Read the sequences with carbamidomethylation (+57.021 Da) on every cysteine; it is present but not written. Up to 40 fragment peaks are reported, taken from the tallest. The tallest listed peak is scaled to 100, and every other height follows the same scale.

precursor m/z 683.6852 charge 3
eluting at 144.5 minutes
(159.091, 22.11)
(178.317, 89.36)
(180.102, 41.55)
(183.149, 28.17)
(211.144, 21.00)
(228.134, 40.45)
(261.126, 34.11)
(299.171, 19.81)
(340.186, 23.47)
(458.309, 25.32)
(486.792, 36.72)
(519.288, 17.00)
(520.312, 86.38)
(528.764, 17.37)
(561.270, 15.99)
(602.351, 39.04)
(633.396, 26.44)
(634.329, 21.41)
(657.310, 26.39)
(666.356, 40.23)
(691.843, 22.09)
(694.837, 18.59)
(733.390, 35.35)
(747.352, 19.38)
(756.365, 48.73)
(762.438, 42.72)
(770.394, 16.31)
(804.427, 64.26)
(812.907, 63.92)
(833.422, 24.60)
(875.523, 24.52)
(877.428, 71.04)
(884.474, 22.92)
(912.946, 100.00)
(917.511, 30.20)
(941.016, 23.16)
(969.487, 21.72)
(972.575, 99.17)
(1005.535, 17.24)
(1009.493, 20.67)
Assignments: 159.09 = imm. W | 261.13 = b2 | 340.19 = int(PLE) | 486.79 = y8²⁺ | 520.31 = y4 | 561.27 = b5 | 633.40 = y5 | 747.35 = b6 | 762.44 = y6 | 875.52 = y7 | 972.58 = y8
Peptide matches:
1. LM[Oxidation]VSNWNTDPLELPYLK, 0.99
Modified residues: oxidation on M2; Intensity explained: 30%; Backbone bonds with an ion: 8 of 16; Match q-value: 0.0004; Residues the ladder does not order: L1-M2, V3-N5, N7-D9, P14-K17

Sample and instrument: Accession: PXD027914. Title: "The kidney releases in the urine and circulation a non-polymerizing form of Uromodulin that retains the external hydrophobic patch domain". Conditions of this sample: organism: Homo sapiens; method: Orbitrap Fusion Lumos, trypsin digest, EThcD. Digestion enzyme: trypsin. For these spectra the fragmentation method was HCD.